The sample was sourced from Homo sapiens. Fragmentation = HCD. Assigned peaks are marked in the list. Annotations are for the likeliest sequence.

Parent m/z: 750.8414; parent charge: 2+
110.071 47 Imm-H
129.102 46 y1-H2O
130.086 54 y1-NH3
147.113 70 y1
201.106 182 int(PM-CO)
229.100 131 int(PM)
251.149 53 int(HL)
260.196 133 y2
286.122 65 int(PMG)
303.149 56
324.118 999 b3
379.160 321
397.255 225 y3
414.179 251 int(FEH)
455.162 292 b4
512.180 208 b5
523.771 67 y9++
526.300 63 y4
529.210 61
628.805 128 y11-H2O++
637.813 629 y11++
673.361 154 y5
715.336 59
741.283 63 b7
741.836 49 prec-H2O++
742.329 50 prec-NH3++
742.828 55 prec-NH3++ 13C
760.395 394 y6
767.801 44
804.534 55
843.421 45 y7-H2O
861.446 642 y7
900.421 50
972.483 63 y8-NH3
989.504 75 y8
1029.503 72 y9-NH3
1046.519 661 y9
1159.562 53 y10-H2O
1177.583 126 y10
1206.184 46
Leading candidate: (pyro)-QDPMGQTSFEHLK
P(correct): 99%
Modified residues: cyclisation to pyroglutamate on the N-terminus
Chemical formula: C65H97N17O22S
Theoretical neutral mass: 1499.6715 Da
Precursor error: -2.2 ppm